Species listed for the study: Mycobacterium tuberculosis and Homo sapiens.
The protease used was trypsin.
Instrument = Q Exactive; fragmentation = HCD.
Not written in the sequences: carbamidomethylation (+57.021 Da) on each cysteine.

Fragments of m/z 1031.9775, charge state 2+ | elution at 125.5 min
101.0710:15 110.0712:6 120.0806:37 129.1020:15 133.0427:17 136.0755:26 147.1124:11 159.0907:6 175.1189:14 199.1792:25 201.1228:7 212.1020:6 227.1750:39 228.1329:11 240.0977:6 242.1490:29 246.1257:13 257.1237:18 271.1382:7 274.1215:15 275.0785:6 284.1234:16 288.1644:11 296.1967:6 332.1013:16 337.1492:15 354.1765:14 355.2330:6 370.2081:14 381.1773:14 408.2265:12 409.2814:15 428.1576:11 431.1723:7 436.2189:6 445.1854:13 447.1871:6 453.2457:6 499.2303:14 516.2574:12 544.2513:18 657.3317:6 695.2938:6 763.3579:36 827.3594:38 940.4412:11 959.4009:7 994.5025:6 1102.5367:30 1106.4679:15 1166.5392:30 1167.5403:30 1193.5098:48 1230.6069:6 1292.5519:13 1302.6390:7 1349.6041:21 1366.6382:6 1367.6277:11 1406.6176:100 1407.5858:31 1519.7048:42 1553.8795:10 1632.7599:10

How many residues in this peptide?
Number of residues: 18.

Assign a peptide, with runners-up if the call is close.
VGNCLIGGVSFTYCCTRV
How sure: 0.99
Not ruled out: none

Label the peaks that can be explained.
1406.6176 = y12; 1193.5098 = y9; 1519.7048 = y13; 120.0806 = imm F; 136.0755 = imm Y; 1349.6041 = y11; 544.2513 = b5; 133.0427 = imm C(cam); 332.1013 = internal-GNC; 1106.4679 = y8; 129.1020 = a2; 1292.5519 = y10; 445.1854 = internal-GNCL; 516.2574 = a5; 940.4412 = b10-17; 228.1329 = internal-IGG; 1632.7599 = y14; 959.4009 = y7; 271.1382 = b3; 431.1723 = b4; 657.3317 = b6; 695.2938 = y5